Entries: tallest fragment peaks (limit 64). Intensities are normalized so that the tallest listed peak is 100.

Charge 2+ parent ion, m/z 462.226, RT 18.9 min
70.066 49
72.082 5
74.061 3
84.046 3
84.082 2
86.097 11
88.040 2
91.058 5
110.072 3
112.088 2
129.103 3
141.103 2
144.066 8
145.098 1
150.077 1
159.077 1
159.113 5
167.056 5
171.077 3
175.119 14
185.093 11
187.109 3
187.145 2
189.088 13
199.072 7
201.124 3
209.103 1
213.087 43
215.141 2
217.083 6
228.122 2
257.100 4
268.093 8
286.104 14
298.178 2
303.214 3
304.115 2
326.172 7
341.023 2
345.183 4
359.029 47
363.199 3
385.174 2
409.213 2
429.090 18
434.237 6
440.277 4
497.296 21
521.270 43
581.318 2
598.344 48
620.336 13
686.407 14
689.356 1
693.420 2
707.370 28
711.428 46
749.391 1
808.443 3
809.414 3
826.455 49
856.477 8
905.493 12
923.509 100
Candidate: DTSVSATSR
ID confidence: secure, 99%
Calculated mass: 922.4356 Da
Backbone bonds with an ion: 6 of 8
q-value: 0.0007
Source protein: Patatin-like phospholipase domain-containing protein 6 (PNPLA6, Q8IY17)
Location: 124-132
Organism: Homo sapiens
Precursor neutral mass: 922.437 Da
Identified fragments: Imm-V at 72.08; Imm-T at 74.06; a1 at 88.04; Imm-R-17 at 112.09; y1 at 175.12; a2 at 189.09; b2-18 at 199.07; b2 at 217.08; b3-18 at 286.10; b3 at 304.12; y3 at 363.20; b4-18 at 385.17; y4 at 434.24; y5 at 521.27; y6 at 620.34; y7-18 at 689.36; y7 at 707.37

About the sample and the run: Origin (species): Homo sapiens. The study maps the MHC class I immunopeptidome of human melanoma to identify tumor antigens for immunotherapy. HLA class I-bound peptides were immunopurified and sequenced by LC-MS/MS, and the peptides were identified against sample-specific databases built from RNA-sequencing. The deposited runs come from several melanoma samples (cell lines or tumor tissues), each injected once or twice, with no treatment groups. Take into account that no protease digestion was applied to these peptides. Instrument for these spectra: orbitrap.